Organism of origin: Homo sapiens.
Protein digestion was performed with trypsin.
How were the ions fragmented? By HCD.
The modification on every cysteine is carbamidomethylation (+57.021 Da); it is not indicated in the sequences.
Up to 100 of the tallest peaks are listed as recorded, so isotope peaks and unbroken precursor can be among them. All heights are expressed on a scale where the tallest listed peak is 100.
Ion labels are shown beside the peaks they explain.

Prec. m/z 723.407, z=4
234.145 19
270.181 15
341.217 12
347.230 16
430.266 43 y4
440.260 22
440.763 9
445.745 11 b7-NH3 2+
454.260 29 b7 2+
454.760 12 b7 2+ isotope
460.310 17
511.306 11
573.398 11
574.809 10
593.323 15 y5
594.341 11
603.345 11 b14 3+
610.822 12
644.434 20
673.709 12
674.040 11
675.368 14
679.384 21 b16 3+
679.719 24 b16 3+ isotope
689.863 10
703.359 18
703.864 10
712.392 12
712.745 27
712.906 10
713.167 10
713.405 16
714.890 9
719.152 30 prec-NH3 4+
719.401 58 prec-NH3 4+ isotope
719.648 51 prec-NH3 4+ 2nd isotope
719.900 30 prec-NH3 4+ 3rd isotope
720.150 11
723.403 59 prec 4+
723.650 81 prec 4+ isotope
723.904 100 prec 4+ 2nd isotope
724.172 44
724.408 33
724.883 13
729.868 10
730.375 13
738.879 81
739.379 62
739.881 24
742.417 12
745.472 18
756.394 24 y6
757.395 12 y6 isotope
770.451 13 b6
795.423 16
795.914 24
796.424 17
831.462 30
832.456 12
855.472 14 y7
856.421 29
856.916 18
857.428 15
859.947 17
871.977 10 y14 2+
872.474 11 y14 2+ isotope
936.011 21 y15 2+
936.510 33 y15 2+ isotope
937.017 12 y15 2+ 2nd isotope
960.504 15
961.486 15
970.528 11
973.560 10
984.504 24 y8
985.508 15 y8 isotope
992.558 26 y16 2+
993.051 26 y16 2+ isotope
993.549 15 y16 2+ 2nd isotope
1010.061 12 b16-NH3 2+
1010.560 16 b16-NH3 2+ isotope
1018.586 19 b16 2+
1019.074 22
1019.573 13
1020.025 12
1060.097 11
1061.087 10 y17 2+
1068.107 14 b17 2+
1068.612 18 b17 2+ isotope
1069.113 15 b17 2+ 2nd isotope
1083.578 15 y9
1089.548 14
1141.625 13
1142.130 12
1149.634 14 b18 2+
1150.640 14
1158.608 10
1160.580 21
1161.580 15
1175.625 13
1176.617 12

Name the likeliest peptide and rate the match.
[Carbamyl]-RKLESLHLQLIRNYVEVYYPSVK (98%)

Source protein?
BEN domain-containing protein 3 (BEND3, Q5T5X7), residues 297 to 319.